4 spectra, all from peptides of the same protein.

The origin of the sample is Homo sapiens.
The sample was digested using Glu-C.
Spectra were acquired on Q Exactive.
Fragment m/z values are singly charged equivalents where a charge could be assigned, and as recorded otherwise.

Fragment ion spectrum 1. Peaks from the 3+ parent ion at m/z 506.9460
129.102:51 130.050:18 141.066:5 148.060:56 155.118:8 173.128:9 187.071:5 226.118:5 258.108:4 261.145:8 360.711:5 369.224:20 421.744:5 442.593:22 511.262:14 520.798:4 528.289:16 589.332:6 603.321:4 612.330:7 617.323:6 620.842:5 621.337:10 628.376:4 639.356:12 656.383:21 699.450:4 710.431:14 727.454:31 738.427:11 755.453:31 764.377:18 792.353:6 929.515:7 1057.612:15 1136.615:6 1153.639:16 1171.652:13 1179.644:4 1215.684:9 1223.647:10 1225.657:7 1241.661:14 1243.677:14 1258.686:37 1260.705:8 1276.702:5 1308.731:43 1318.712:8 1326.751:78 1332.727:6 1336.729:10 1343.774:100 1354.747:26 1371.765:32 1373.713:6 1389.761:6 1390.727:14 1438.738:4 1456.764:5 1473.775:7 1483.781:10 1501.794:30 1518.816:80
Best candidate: KQRDKVSSKNSLE
How sure: 99%
Next best: none found
Annotated peaks: [(130.05, "y1-H2O"), (148.06, "y1"), (261.15, "y2"), (369.22, "b6-H2O^2"), (421.74, "b7^2"), (511.26, "b4-NH3"), (520.80, "b9-NH3^2"), (528.29, "b4"), (620.84, "b11-H2O^2"), (621.34, "b11-NH3^2"), (639.36, "b5-NH3"), (656.38, "b5"), (727.45, "a6"), (738.43, "b6-NH3"), (755.45, "b6"), (764.38, "y7"), (929.52, "b8"), (1057.61, "b9"), (1153.64, "b10-H2O"), (1171.65, "b10"), (1241.66, "b11-NH3"), (1258.69, "b11"), (1343.77, "a12"), (1354.75, "b12-NH3"), (1371.77, "b12"), (1373.71, "y12-NH3"), (1390.73, "y12"), (1518.82, "parent")]

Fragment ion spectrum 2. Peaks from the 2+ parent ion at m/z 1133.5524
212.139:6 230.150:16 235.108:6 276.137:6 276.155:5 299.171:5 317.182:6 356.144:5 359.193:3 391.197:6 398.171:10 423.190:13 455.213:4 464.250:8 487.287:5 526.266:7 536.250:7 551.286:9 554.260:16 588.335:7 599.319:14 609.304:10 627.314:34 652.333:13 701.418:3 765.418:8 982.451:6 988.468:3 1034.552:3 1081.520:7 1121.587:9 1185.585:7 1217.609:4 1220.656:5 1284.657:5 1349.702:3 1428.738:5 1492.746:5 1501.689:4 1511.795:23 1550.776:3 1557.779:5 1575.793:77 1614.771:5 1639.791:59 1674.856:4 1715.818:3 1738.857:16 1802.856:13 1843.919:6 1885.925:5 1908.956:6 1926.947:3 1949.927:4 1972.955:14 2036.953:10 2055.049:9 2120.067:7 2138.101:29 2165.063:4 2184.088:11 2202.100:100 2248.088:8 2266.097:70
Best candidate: TKSFYPEEVSSM[Oxidation]VLTKM[Oxidation]KE
How sure: 99%
Next best: none found
Annotated peaks: [(212.14, "b2-H2O"), (230.15, "b2"), (276.16, "y2"), (299.17, "b3-H2O"), (317.18, "b3"), (356.14, "int PEE"), (359.19, "y3-CH4SO"), (398.17, "int SFY"), (423.19, "y3"), (455.21, "int PEEV"), (464.25, "b4"), (487.29, "y4-CH4SO"), (526.27, "int KSFY"), (551.29, "y4"), (588.34, "y5-CH4SO"), (599.32, "a5"), (609.30, "b5-H2O"), (627.31, "b5"), (652.33, "y5"), (701.42, "y6-CH4SO"), (765.42, "y6"), (982.45, "b8"), (1034.55, "y9-CH4SO"), (1081.52, "b9"), (1121.59, "y10-CH4SO"), (1185.59, "y10"), (1220.66, "y11-CH4SO"), (1284.66, "y11"), (1349.70, "y12-CH4SO"), (1501.69, "b13"), (1550.78, "b14-CH4SO"), (1575.79, "y14-CH4SO"), (1614.77, "b14"), (1639.79, "y14"), (1715.82, "b15"), (1738.86, "y15-CH4SO"), (1802.86, "y15"), (1843.92, "b16"), (1885.93, "y16-CH4SO"), (1926.95, "b17-CH4SO"), (1949.93, "y16"), (1972.96, "b17-H2O"), (2036.95, "y17"), (2055.05, "b18-CH4SO"), (2165.06, "y18"), (2266.10, "parent")]

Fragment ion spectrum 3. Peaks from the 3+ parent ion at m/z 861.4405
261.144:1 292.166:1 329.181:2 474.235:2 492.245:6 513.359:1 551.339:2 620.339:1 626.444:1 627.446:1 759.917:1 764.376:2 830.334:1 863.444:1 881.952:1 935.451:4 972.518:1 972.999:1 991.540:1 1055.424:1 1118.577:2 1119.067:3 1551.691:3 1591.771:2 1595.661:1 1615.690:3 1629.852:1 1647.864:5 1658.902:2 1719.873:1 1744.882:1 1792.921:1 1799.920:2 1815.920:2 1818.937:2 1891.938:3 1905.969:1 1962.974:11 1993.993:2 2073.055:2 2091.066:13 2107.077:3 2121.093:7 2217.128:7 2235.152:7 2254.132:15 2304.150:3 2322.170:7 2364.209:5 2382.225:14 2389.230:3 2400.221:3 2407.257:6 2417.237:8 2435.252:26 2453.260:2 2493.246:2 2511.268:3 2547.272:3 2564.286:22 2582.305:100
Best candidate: AEKYKAEDEKQRDKVSSKNSLE
How sure: 99%
Next best: none found
Annotated peaks: [(261.14, "y2"), (292.17, "int KY"), (329.18, "b3"), (474.24, "b4-H2O"), (492.25, "b4"), (620.34, "b5"), (759.92, "y13^2"), (764.38, "y7"), (863.44, "y8"), (881.95, "y15^2"), (935.45, "b8"), (991.54, "y9"), (1591.77, "b13"), (1629.85, "y14-H2O"), (1647.86, "y14"), (1719.87, "b14"), (1744.88, "y15-H2O"), (1818.94, "b15"), (1891.94, "y16"), (1905.97, "b16"), (1962.97, "y17"), (2073.06, "y18-H2O"), (2091.07, "y18"), (2121.09, "b18"), (2217.13, "b19-H2O"), (2235.15, "b19"), (2254.13, "y19"), (2304.15, "b20-H2O"), (2322.17, "b20"), (2364.21, "y20-H2O"), (2382.23, "y20"), (2407.26, "a21"), (2417.24, "b21-H2O"), (2435.25, "b21"), (2493.25, "y21-H2O"), (2511.27, "y21"), (2582.31, "parent")]

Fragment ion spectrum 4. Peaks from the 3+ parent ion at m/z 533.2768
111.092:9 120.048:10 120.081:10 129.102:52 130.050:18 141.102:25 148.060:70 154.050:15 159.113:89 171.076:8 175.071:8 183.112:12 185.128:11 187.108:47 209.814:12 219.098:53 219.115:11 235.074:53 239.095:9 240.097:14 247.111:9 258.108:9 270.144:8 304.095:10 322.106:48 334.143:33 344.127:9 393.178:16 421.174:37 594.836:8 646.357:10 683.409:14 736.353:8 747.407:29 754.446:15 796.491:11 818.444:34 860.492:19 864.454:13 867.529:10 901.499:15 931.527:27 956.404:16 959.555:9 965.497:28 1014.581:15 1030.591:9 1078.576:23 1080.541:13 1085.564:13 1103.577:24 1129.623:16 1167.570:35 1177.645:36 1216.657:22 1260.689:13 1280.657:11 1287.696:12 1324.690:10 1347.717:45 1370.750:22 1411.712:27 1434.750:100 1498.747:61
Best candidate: VSSM[Oxidation]VLTKM[Oxidation]KEIAE
How sure: 99%
Next best: none found
Annotated peaks: [(130.05, "y1-H2O"), (148.06, "y1"), (159.11, "a2"), (187.11, "b2"), (219.10, "y2"), (304.10, "int SSM[Oxidation]-H2O"), (322.11, "int SSM[Oxidation]"), (334.14, "int SM[Oxidation]V"), (393.18, "a4"), (421.17, "b4"), (736.35, "y6"), (864.45, "y7"), (901.50, "y8-CH4SO"), (965.50, "y8"), (1014.58, "y9-CH4SO"), (1078.58, "y9"), (1177.65, "y10"), (1260.69, "y11-CH4SO"), (1324.69, "y11"), (1347.72, "y12-CH4SO"), (1411.71, "y12"), (1434.75, "y13-CH4SO"), (1498.75, "y13")]

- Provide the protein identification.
  Heat shock cognate 71 kDa protein (HSPA8, P11142).

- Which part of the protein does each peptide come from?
  TKSFYPEEVSSMVLTKMKE (111-129), VSSMVLTKMKEIAE (119-132), AEKYKAEDEKQRDKVSSKNSLE (522-543), KQRDKVSSKNSLE (531-543).

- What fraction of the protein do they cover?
  44/646 residues (7%).